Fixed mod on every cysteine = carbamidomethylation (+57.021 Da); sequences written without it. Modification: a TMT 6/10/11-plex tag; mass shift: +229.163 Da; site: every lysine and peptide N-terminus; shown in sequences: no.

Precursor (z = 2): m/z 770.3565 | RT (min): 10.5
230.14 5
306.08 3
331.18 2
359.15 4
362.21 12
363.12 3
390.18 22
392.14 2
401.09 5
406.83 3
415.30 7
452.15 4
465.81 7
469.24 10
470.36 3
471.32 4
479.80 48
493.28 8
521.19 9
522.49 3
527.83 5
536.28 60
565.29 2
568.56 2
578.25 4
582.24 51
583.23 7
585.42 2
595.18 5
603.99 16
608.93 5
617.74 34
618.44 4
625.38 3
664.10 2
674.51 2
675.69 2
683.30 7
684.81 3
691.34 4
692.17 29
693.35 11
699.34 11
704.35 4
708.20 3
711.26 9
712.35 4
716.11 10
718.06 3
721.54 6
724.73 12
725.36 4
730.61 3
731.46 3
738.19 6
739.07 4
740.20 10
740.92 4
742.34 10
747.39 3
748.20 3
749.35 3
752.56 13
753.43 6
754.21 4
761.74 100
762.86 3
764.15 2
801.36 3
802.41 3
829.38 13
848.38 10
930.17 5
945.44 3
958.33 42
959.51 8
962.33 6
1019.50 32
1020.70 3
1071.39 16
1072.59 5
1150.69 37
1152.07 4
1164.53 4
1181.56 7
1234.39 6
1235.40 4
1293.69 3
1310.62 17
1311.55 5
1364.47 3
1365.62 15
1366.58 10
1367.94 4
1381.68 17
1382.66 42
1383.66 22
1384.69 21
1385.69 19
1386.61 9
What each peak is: y_2 306.08, y_3 469.24, y_4 582.24, y_5 711.26, y_6 848.38, y_7 962.33, y_8 1019.50, y_9 1150.69, b_1 390.18, b_2 521.19, b_3 578.25, b_4 692.17, b_5 829.38, b_6 958.33, b_6++ 479.80, b_7 1071.39, b_7++ 536.28, b_8++ 617.74, b_9 1365.62, y_3-NH3 452.15, y_4-NH3 565.29, y_7-NH3 945.44, a_1 362.21, a_2 493.28, a_5 801.36, precursor-H2O++ 761.74, y_3 13C 470.36, y_4 13C 583.23, y_5 13C 712.35, b_6 13C 959.51, b_9 13C 1366.58
Sequences that fit: {"CMGNHELYMR": "99%"}
Molecular formula: C61[13C]4H103N18[15N]O18S3
Matched intensity: 58%
Bond coverage: 9 of 9

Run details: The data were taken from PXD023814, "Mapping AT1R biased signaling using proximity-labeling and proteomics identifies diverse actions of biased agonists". The sample analysed here came from Homo sapiens. Recorded for this sample: material: cells (streptavidin-enriched proximity-labeled proteins); genotype: doxycycline-inducible AT1R-APEX overexpression; extract: biotin-streptavidin enrichment; method: TMT multiplexed labeling, Orbitrap. The peptides come from proteins digested with trypsin. The peptide ions were fragmented by CID. MS2 resolution: low (0.5 m/z tolerance).